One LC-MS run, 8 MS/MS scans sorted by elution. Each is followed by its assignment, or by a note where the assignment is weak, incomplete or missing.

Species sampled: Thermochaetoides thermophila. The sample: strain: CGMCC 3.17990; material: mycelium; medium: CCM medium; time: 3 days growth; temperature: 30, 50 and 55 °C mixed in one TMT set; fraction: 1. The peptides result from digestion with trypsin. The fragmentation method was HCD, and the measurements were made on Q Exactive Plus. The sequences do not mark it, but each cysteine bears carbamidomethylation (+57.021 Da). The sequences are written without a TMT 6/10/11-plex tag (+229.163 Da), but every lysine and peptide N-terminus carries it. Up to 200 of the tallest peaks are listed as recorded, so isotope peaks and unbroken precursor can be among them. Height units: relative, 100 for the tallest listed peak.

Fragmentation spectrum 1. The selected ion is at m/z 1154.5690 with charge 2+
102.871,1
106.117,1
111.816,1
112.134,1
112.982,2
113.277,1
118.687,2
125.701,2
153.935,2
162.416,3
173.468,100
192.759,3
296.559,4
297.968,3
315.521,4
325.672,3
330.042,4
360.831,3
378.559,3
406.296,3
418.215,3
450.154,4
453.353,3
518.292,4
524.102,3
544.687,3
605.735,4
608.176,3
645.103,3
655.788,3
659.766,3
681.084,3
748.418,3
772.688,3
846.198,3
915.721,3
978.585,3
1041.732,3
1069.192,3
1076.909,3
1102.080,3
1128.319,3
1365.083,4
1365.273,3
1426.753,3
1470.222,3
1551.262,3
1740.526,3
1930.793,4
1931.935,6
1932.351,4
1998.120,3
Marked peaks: nothing assigned
Match: no confident match
Measured neutral mass: 2307.123 Da

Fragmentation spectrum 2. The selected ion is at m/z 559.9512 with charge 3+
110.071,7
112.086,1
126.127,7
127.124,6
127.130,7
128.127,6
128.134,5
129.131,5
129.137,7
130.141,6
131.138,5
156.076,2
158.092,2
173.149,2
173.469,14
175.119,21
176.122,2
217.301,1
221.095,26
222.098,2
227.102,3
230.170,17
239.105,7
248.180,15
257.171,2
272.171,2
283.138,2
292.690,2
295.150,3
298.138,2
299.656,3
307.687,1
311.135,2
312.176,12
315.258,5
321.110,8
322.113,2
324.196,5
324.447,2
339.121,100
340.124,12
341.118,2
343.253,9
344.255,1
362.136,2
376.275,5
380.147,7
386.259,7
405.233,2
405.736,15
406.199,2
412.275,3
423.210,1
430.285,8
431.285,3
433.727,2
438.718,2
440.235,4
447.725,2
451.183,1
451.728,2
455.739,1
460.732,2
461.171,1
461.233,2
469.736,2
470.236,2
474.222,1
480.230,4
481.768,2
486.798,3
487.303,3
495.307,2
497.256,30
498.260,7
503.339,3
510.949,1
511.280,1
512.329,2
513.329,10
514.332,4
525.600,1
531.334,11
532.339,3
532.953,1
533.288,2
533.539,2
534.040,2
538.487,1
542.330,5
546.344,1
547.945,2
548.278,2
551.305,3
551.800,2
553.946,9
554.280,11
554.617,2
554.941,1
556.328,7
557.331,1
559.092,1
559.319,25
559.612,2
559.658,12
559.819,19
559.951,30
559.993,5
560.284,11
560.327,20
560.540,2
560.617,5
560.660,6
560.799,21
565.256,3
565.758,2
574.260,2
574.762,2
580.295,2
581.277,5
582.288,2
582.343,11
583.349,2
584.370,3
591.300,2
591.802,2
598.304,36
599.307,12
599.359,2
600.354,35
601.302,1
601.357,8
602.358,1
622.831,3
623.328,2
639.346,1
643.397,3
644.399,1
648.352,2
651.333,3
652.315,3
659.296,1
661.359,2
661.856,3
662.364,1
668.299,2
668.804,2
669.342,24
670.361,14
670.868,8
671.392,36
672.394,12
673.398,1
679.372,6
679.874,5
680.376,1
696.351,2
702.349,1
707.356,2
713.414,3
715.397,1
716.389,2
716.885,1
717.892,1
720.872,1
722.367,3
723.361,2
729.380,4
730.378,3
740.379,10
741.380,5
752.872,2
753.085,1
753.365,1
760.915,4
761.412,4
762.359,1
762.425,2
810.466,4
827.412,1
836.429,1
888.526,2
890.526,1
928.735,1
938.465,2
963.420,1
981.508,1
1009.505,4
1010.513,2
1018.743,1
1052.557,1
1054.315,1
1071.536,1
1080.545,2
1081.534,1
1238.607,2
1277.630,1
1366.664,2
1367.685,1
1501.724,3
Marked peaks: nothing assigned
Match: no reliable match
Measured neutral mass: 1676.832 Da

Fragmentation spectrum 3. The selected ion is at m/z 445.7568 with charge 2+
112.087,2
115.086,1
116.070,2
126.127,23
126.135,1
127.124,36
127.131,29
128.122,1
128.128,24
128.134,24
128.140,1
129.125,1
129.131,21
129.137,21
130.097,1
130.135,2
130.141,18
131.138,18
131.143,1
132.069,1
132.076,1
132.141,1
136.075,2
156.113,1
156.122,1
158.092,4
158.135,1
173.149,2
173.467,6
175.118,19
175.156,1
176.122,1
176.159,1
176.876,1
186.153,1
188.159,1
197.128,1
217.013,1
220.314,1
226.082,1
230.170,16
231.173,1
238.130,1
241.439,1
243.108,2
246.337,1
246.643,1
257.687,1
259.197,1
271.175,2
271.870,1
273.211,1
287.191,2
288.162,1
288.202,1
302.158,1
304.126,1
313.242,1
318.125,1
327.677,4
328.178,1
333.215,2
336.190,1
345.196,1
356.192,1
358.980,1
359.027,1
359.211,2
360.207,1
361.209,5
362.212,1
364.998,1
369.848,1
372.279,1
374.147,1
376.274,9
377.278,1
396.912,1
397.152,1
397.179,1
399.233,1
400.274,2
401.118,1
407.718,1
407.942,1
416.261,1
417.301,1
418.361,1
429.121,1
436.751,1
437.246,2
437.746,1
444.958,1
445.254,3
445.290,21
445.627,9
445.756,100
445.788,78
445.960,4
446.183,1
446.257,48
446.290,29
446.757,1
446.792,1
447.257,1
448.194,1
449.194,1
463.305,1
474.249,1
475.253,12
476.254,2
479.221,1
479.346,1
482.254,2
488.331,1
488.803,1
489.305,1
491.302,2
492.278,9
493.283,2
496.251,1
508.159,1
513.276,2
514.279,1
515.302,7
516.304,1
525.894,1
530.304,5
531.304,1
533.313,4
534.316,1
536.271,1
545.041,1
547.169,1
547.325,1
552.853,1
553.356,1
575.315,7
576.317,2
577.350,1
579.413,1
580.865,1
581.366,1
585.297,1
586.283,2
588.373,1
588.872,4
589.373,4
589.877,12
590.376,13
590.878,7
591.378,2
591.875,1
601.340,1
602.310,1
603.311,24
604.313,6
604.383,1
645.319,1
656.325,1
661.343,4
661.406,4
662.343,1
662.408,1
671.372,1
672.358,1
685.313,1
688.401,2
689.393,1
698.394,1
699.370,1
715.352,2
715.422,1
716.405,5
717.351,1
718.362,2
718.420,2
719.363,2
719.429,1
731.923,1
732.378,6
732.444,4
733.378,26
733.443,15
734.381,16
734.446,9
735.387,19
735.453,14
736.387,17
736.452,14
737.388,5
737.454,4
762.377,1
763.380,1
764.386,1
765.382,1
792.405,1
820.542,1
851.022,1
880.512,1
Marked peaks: nothing assigned
Match: no peptide assigned
Measured neutral mass: 889.499 Da

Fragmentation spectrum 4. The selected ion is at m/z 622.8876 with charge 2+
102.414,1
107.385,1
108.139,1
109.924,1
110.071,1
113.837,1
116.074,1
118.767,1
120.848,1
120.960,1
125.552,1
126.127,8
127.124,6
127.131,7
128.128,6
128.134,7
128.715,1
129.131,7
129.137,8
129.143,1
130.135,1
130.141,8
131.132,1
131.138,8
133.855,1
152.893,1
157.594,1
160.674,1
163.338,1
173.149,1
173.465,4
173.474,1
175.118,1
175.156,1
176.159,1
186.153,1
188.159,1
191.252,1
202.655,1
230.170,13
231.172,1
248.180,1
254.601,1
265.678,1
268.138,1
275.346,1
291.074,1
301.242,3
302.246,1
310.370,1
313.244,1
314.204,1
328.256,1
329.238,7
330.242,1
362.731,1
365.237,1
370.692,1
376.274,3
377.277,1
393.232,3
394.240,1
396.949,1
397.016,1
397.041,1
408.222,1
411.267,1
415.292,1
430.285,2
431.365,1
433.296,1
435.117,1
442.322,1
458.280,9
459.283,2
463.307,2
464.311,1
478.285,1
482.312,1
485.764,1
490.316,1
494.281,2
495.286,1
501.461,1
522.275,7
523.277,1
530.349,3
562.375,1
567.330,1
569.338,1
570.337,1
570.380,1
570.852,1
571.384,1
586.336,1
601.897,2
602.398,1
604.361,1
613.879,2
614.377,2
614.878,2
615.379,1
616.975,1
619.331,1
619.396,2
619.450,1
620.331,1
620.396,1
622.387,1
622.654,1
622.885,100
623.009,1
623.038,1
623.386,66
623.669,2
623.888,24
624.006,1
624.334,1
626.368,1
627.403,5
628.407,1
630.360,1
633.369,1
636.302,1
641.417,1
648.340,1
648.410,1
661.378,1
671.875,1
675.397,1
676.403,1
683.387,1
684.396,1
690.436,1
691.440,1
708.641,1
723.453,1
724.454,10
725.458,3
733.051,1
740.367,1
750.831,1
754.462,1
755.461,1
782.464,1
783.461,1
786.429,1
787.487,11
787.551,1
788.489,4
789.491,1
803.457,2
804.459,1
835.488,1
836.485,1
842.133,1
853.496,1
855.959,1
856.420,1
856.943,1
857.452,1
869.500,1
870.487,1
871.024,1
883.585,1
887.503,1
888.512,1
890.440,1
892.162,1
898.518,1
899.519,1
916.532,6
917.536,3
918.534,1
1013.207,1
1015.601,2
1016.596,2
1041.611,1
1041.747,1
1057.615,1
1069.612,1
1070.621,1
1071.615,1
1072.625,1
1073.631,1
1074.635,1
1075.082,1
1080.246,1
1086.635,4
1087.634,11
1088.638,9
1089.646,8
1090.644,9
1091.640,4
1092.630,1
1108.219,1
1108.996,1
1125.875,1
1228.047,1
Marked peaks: tag reporter at 126.13 | tag reporter at 127.12 | tag reporter at 127.13 | tag reporter at 128.13 | tag reporter at 128.13 | tag reporter at 129.13 | tag reporter at 129.14 | tag reporter at 129.14 | tag reporter at 130.14 | tag reporter at 130.14 | tag reporter at 131.13 | tag reporter at 131.14 | whole tag at 230.17 | whole tag isotope at 231.17 | a1 at 301.24 | a1 isotope at 302.25 | b1 at 329.24 | b1 isotope at 330.24 | y1 at 376.27 | y1 isotope at 377.28 | a2 at 430.29 | b2 at 458.28 | b2 isotope at 459.28 | y2 at 463.31 | y2 isotope at 464.31 | y3 at 562.38 | precursor-H2O++ at 613.88 | precursor-NH3++ at 614.38 | precursor-NH3++ isotope at 614.88 | precursor-NH3++ 2nd isotope at 615.38 | y4 at 619.40 | y4 isotope at 620.40 | precursor++ at 622.89 | precursor++ isotope at 623.39 | precursor++ 2nd isotope at 623.89 | b4 at 626.37 | b5 at 683.39 | b5 isotope at 684.40 | y5 at 690.44 | y5 isotope at 691.44 | a6 at 754.46 | b6 at 782.46 | b6 isotope at 783.46 | y6 at 787.49 | y6 isotope at 788.49 | y6 2nd isotope at 789.49 | b7 at 869.50 | y7-H2O at 898.52 | y7-H2O isotope at 899.52 | y7 at 916.53 | y7 isotope at 917.54 | y7 2nd isotope at 918.53
Match: VEPAGVSK [90%]
Bond coverage: 7 of 7 | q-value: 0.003 | Species: Chaetomium thermophilum | Measured neutral mass: 1243.761 Da

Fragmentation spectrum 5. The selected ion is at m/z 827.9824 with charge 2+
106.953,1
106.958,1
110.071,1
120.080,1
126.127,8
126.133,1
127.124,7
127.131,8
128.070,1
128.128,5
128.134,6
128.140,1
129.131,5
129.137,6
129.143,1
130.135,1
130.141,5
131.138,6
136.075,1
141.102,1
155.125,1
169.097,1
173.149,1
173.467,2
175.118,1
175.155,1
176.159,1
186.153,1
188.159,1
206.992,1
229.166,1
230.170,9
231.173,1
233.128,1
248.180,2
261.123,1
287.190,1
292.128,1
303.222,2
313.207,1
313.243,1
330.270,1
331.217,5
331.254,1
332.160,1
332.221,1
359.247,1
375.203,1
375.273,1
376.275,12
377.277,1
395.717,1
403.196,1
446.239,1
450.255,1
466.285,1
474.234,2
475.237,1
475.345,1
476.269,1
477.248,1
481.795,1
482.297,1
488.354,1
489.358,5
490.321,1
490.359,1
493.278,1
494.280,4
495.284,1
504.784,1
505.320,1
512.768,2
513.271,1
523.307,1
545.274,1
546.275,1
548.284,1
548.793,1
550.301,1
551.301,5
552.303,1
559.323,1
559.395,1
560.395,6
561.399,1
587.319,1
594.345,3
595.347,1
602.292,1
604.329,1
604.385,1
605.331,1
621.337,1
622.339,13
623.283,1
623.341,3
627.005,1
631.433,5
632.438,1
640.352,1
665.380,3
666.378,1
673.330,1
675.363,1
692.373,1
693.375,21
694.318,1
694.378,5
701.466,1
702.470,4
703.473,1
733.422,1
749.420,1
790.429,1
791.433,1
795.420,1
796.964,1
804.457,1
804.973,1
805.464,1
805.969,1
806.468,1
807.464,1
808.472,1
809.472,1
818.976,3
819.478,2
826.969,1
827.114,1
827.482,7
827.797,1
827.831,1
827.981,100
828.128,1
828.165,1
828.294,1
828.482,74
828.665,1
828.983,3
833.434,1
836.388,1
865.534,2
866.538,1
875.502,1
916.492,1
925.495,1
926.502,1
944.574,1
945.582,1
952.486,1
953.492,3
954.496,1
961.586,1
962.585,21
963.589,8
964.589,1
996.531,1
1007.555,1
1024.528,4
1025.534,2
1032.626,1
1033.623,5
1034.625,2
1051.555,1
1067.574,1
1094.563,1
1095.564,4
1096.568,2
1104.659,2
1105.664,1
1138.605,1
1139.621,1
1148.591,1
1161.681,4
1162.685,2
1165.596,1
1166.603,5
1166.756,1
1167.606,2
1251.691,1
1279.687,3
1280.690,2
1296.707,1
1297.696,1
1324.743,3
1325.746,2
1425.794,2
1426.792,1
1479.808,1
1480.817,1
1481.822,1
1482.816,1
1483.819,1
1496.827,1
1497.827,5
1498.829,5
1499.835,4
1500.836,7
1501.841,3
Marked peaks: tag reporter at 126.13 | tag reporter at 126.13 | tag reporter at 127.12 | tag reporter at 127.13 | tag reporter at 128.13 | tag reporter at 128.13 | tag reporter at 128.14 | tag reporter at 129.13 | tag reporter at 129.14 | tag reporter at 129.14 | tag reporter at 130.14 | tag reporter at 130.14 | tag reporter at 131.14 | imm(Y) at 136.08 | AP-CO internal at 141.10 | AP internal at 169.10 | whole tag at 230.17 | whole tag isotope at 231.17 | PY-CO internal at 233.13 | PY internal at 261.12 | YGA internal at 292.13 | a1 at 303.22 | b1 at 331.22 | APY internal at 332.16 | b1 isotope at 332.22 | y1-NH3 at 359.25 | y1 at 376.28 | y1 isotope at 377.28 | AAPY internal at 403.20 | a2 at 466.29 | PYAAA internal at 474.23 | PYAAA internal isotope at 475.24 | b2-H2O at 476.27 | y7++ at 481.80 | y7++ isotope at 482.30 | y2 at 489.36 | y2 isotope at 490.36 | b2 at 494.28 | b2 isotope at 495.28 | a3 at 523.31 | b3 at 551.30 | b3 isotope at 552.30 | y3 at 560.40 | y3 isotope at 561.40 | PYAAAI internal at 587.32 | a4 at 594.35 | a4 isotope at 595.35 | b4-H2O at 604.33 | b4 at 622.34 | b4 isotope at 623.34 | y4 at 631.43 | y4 isotope at 632.44 | a5 at 665.38 | a5 isotope at 666.38 | b5-H2O at 675.36 | b5 at 693.38 | b5 isotope at 694.38 | y5 at 702.47 | y5 isotope at 703.47 | b6 at 790.43 | b6 isotope at 791.43 | precursor-H2O++ at 818.98 | precursor-H2O++ isotope at 819.48 | precursor++ at 827.98 | y6 at 865.53 | y6 isotope at 866.54 | a7 at 925.50 | a7 isotope at 926.50 | b7 at 953.49 | b7 isotope at 954.50 | y7 at 962.59 | y7 isotope at 963.59 | y7 2nd isotope at 964.59 | a8 at 996.53 | b8 at 1024.53 | b8 isotope at 1025.53 | y8 at 1033.62 | y8 isotope at 1034.63 | a9 at 1067.57 | b9 at 1095.56 | b9 isotope at 1096.57 | y9 at 1104.66 | y9 isotope at 1105.66 | a10 at 1138.61 | b10-H2O at 1148.59 | y10 at 1161.68 | y10 isotope at 1162.69 | b10 at 1166.60 | b10 isotope at 1167.61 | a11 at 1251.69 | b11 at 1279.69 | b11 isotope at 1280.69 | y11 at 1324.74 | y11 isotope at 1325.75
Match: TYGAAPYAAAIK [99%]
Bond coverage: 11 of 11 | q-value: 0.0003 | Species: Chaetomium thermophilum | Measured neutral mass: 1653.950 Da

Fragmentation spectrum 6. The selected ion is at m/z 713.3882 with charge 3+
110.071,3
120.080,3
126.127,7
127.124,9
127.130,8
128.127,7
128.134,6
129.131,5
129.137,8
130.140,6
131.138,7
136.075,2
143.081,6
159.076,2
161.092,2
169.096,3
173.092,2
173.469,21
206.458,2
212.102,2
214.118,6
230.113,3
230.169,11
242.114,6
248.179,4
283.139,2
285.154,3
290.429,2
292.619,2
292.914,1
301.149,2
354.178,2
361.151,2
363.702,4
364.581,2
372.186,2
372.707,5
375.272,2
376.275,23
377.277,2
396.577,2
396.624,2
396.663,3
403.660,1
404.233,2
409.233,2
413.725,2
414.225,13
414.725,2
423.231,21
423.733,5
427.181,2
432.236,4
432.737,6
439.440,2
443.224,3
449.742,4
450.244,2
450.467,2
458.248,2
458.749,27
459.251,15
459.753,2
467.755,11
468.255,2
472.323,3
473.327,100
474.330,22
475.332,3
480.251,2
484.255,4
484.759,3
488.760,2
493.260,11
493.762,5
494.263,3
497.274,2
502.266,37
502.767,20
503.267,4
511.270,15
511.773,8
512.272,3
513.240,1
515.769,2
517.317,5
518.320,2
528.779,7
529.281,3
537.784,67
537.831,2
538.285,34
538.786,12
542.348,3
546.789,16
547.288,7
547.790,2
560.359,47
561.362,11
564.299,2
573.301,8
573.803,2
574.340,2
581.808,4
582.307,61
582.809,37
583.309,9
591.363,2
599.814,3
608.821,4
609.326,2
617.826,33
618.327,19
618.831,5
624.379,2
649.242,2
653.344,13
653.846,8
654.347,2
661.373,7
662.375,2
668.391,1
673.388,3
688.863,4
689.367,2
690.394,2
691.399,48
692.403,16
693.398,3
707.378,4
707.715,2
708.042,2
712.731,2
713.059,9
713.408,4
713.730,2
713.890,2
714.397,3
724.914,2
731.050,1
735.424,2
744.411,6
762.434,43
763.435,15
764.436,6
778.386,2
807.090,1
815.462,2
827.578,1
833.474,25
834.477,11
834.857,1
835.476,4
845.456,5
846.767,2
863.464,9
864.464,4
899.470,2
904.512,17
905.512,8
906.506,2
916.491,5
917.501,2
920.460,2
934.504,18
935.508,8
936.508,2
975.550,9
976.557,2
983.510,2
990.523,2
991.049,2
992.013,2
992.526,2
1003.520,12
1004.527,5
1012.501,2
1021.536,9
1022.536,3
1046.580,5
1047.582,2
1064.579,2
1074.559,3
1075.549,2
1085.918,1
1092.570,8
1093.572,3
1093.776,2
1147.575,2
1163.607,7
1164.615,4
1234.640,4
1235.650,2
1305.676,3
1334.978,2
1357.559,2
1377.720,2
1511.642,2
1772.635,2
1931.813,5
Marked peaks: nothing assigned
Match: unknown
Measured neutral mass: 2137.143 Da

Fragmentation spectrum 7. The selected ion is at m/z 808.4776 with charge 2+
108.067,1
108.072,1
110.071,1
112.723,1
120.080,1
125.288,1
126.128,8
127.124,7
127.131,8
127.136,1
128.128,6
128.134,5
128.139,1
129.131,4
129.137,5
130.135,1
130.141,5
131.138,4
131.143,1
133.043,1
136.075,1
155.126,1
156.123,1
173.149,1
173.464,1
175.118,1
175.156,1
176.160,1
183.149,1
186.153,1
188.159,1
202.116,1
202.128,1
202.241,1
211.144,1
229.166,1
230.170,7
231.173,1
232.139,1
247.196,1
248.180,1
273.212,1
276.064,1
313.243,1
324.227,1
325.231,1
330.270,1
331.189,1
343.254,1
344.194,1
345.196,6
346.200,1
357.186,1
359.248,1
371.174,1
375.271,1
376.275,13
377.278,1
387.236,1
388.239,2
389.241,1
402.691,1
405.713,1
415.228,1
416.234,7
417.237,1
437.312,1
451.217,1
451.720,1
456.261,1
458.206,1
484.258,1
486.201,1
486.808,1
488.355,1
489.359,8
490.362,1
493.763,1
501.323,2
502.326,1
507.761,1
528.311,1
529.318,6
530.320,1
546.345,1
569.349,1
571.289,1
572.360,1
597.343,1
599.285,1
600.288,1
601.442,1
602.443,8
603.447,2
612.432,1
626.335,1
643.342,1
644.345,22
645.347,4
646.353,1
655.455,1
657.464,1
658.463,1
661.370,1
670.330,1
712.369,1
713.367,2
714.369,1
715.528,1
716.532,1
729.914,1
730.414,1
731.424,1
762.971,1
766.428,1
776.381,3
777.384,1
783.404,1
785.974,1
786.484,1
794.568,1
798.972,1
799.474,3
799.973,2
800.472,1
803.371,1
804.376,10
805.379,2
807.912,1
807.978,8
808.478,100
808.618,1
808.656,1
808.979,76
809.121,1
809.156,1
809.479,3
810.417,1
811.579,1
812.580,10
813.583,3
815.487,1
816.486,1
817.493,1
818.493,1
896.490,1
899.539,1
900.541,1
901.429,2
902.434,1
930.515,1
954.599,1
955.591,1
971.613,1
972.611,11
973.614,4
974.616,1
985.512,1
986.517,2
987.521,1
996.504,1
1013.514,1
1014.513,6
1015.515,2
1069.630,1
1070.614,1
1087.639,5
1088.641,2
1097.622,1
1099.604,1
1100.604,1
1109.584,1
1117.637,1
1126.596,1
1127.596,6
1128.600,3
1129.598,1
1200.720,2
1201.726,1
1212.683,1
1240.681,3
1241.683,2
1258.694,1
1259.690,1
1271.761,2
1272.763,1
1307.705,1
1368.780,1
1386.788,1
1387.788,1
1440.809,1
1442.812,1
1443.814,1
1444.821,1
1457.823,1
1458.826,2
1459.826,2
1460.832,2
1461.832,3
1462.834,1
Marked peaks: tag reporter at 126.13 | tag reporter at 127.12 | tag reporter at 127.13 | tag reporter at 127.14 | tag reporter at 128.13 | tag reporter at 128.13 | tag reporter at 128.14 | tag reporter at 129.13 | tag reporter at 129.14 | tag reporter at 130.14 | tag reporter at 130.14 | tag reporter at 131.14 | tag reporter at 131.14 | imm(C(cam)) at 133.04 | PI-CO internal at 183.15 | PI internal at 211.14 | whole tag at 230.17 | whole tag isotope at 231.17 | DC internal at 276.06 | PIL internal at 324.23 | PIL internal isotope at 325.23 | b1 at 345.20 | b1 isotope at 346.20 | y1-NH3 at 359.25 | CPI internal at 371.17 | y1 at 376.28 | y1 isotope at 377.28 | a2 at 388.24 | a2 isotope at 389.24 | b2 at 416.23 | b2 isotope at 417.24 | PILI internal at 437.31 | CPIL internal at 484.26 | IDCP internal at 486.20 | y6++ at 486.81 | y2 at 489.36 | y2 isotope at 490.36 | a3 at 501.32 | a3 isotope at 502.33 | b3 at 529.32 | b3 isotope at 530.32 | y3 at 602.44 | y3 isotope at 603.45 | b4-H2O at 626.34 | b4 at 644.35 | b4 isotope at 645.35 | b4 2nd isotope at 646.35 | y4 at 715.53 | y4 isotope at 716.53 | a5 at 776.38 | a5 isotope at 777.38 | precursor-H2O++ at 799.47 | precursor-H2O++ isotope at 799.97 | precursor-H2O++ 2nd isotope at 800.47 | b5 at 804.38 | b5 isotope at 805.38 | precursor++ at 808.48 | precursor++ isotope at 808.98 | precursor++ 2nd isotope at 809.48 | y5 at 812.58 | y5 isotope at 813.58 | b6 at 901.43 | b6 isotope at 902.43 | y6-NH3 at 955.59 | y6 at 972.61 | y6 isotope at 973.61 | y6 2nd isotope at 974.62 | a7 at 986.52 | a7 isotope at 987.52 | b7-H2O at 996.50 | b7 at 1014.51 | b7 isotope at 1015.52 | y7-H2O at 1069.63 | y7-NH3 at 1070.61 | y7 at 1087.64 | y7 isotope at 1088.64 | a8 at 1099.60 | a8 isotope at 1100.60 | b8-H2O at 1109.58 | b8 at 1127.60 | b8 isotope at 1128.60 | b8 2nd isotope at 1129.60 | y8 at 1200.72 | y8 isotope at 1201.73 | a9 at 1212.68 | b9 at 1240.68 | b9 isotope at 1241.68 | y9 at 1271.76 | y9 isotope at 1272.76
Match: DAIDCPILIK [99%]
Bond coverage: 9 of 9 | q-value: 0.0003 | Species: Chaetomium thermophilum | Measured neutral mass: 1614.941 Da

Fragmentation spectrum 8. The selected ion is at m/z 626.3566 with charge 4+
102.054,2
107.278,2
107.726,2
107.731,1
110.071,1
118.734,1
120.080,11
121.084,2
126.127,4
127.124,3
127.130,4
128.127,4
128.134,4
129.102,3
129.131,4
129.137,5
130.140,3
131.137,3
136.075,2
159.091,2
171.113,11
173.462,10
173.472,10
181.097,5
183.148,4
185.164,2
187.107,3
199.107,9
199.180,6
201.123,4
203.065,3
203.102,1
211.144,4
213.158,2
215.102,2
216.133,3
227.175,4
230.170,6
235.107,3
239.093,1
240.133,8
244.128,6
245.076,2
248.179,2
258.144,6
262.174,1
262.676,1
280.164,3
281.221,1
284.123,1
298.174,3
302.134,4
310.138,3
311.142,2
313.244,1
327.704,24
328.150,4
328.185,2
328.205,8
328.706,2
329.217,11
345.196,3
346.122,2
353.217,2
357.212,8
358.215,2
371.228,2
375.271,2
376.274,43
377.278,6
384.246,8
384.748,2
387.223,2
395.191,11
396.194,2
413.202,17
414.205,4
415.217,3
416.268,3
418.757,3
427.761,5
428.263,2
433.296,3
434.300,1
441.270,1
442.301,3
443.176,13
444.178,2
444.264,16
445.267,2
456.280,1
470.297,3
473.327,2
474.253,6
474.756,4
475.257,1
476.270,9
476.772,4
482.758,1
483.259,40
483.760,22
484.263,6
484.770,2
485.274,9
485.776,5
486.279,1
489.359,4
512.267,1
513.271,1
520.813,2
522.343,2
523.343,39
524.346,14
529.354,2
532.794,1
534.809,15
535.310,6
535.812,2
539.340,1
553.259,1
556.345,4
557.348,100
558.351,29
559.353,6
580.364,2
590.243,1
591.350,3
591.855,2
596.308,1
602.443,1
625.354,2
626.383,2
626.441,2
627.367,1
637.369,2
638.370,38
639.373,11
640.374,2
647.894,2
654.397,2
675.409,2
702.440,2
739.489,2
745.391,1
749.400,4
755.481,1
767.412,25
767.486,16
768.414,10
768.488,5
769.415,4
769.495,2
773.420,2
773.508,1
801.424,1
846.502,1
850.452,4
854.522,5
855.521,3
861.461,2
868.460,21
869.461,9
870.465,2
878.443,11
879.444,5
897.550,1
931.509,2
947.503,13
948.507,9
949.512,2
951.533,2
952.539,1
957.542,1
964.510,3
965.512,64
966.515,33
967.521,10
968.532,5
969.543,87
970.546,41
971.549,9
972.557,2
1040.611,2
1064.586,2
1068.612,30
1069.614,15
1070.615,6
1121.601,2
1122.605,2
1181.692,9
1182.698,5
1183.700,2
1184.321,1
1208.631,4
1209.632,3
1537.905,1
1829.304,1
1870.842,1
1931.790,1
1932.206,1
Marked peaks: imm(E) at 102.05 | imm(F) at 120.08 | imm(F) isotope at 121.08 | tag reporter at 126.13 | tag reporter at 127.12 | tag reporter at 127.13 | tag reporter at 128.13 | tag reporter at 128.13 | tag reporter at 129.13 | tag reporter at 129.14 | tag reporter at 130.14 | tag reporter at 131.14 | PT-CO internal at 171.11 | PT-H2O internal at 181.10 | LP-CO internal at 183.15 | VL-CO internal at 185.16 | DV-CO internal at 187.11 | PT internal at 199.11 | II-CO internal at 199.18 | LS internal at 201.12 | SD internal at 203.07 | LP internal at 211.14 | VL internal at 213.16 | DV internal at 215.10 | II internal at 227.18 | whole tag at 230.17 | ISG-H2O internal at 240.13 | SGV internal at 244.13 | ED internal at 245.08 | ISG internal at 258.14 | y2++ at 262.17 | PLS-H2O internal at 280.16 | SDV-H2O internal at 284.12 | PLS internal at 298.17 | SDV internal at 302.13 | PTE-H2O internal at 310.14 | PTE-H2O internal isotope at 311.14 | PTE internal at 328.15 | DVI internal at 328.19 | b1 at 345.20 | TED internal at 346.12 | ISGV internal at 357.21 | ISGV internal isotope at 358.22 | IISG internal at 371.23 | y1 at 376.27 | y1 isotope at 377.28 | PLSD internal at 413.20 | PLSD internal isotope at 414.21 | LSDV internal at 415.22 | a2 at 416.27 | DVII internal at 441.27 | PTED internal at 443.18 | PTED internal isotope at 444.18 | b2 at 444.26 | b2 isotope at 445.27 | y6-H2O++ at 474.25 | y6-H2O++ isotope at 474.76 | y6-H2O++ 2nd isotope at 475.26 | y6++ at 483.26 | y6++ isotope at 483.76 | y6++ 2nd isotope at 484.26 | PLSDV internal at 512.27 | y2 at 523.34 | y2 isotope at 524.35 | a3 at 529.35 | y7++ at 532.79 | b3-H2O at 539.34 | b3 at 557.35 | b3 isotope at 558.35 | b3 2nd isotope at 559.35 | PTEDF internal at 590.24 | y9-NH3++ at 596.31 | PLSDVI internal at 625.35 | y3 at 638.37 | y3 isotope at 639.37 | y3 2nd isotope at 640.37 | b4 at 654.40 | a5 at 739.49 | y4-H2O at 749.40 | y4 at 767.41 | b5 at 767.49 | y4 isotope at 768.41 | b5 isotope at 768.49 | y4 2nd isotope at 769.42 | b5 2nd isotope at 769.50 | y5-H2O at 850.45 | b6 at 854.52 | b6 isotope at 855.52 | y5 at 868.46 | y5 isotope at 869.46 | y5 2nd isotope at 870.47 | y6-H2O at 947.50 | y6-H2O isotope at 948.51 | y6-H2O 2nd isotope at 949.51 | b7-H2O at 951.53 | b7-H2O isotope at 952.54 | y6 at 965.51 | y6 isotope at 966.52 | y6 2nd isotope at 967.52 | y6 3rd isotope at 968.53 | b7 at 969.54 | b7 isotope at 970.55 | b7 2nd isotope at 971.55 | b7 3rd isotope at 972.56 | a8 at 1040.61 | y7 at 1064.59 | b8 at 1068.61 | b8 isotope at 1069.61 | b8 2nd isotope at 1070.62 | y8 at 1121.60 | y8 isotope at 1122.61 | b9 at 1181.69 | b9 isotope at 1182.70 | b9 2nd isotope at 1183.70 | y9 at 1208.63 | y9 isotope at 1209.63 | b13 at 1537.91
Match: DVLPLSDVIISGVPTEDFK [99%]
Bond coverage: 18 of 18 | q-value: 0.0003 | Species: Chaetomium thermophilum | Measured neutral mass: 2501.397 Da